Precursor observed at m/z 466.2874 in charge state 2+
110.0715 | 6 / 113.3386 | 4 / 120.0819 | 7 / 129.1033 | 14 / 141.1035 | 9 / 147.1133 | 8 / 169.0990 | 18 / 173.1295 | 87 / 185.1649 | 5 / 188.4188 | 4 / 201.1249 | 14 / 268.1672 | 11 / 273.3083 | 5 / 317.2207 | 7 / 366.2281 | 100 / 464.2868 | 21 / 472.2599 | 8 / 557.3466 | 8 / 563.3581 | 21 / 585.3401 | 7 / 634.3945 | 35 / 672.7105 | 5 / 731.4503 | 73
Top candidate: SIPAVFGLK [firm]
Calculated monoisotopic mass: 930.5539 Da; Mass error: +6.9 ppm; Intensity explained: 93%; Bonds covered: 6 of 8; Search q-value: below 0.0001; Protein: 4-hydroxybenzoate polyprenyltransferase (DEACI_2409, A0A8S0WYZ2); Position in protein: 193-201; Observed mass: 930.560 Da; Residues the ladder does not order: S1-I2, G7-L8
Fragment ions:
m/z 147.1133: y1+
m/z 317.2207: y3+
m/z 464.2868: y4+
m/z 563.3581: y5+
m/z 634.3945: y6+
m/z 731.4503: y7+
m/z 366.2281: y7++
m/z 201.1249: b2+
m/z 129.1033: y1-H2O+
m/z 173.1295: a2+
m/z 141.1035: internal-PA-CO
m/z 169.0990: internal-PA
m/z 268.1672: internal-PAV
m/z 472.2599: internal-PAVFG
m/z 585.3401: internal-PAVFGL
m/z 120.0819: imm F

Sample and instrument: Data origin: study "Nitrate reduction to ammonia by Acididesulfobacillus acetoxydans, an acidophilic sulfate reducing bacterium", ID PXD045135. Species: Acididesulfobacillus acetoxydans. Experimental condition: strain: DSM 29876; material: cells; medium: anoxic basal medium with glycerol and yeast extract; time: mid-exponential phase; treatment: nitrate as electron acceptor (20 mM nitrate). Enzyme used for proteolysis: trypsin. The fragmentation method was HCD, and the measurements were made on Orbitrap Exploris 480.